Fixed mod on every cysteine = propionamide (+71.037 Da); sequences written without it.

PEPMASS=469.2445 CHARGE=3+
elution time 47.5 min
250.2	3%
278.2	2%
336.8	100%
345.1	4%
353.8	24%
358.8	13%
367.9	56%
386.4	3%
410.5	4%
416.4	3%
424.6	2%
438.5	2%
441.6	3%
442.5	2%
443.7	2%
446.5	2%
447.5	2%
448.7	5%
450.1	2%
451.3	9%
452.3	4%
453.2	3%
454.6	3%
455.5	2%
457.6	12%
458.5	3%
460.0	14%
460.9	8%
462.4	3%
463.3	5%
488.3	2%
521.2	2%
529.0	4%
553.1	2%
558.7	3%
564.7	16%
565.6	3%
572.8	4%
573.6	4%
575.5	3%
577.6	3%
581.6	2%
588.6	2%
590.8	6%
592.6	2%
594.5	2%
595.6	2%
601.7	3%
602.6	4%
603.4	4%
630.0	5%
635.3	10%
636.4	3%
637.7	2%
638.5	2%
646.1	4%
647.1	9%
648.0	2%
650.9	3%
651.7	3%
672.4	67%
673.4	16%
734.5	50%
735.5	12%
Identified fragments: 462.4 -> y4, 575.5 -> y5, 672.4 -> y6, 336.8 -> y6++, 460.0 -> y8++, 488.3 -> b4, 635.3 -> b5, 734.5 -> b6, 367.9 -> b6++, 358.8 -> b6-H2O++, 636.4 -> b5 13C, 673.4 -> y6 13C, 735.5 -> b6 13C
Suggested sequence: TKEEFVPLEEGK 0.99
Mods: none
Chemical formula: C63H100N14O22
Theoretical neutral mass: 1404.7137 Da
Mass error: -1.4 ppm
Intensity explained: 62%
Organism: Clostridioides difficile
Stretches of unproven order: T1-E4, E9-K12

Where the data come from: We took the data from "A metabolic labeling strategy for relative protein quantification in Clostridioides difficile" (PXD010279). organism=Clostridioides difficile 630. Recorded for this sample: strain: 630Δerm; material: cells; extract: cytosolic protein fraction; medium: brain heart infusion (BHI) complex medium; time: late exponential phase; internal standard: 15N-labelled cells grown on 15N-CDCM. Enzyme: trypsin. Which instrument and fragmentation? LTQ Orbitrap Velos and CID. Low-resolution MS/MS; allow 0.5 m/z on fragment masses.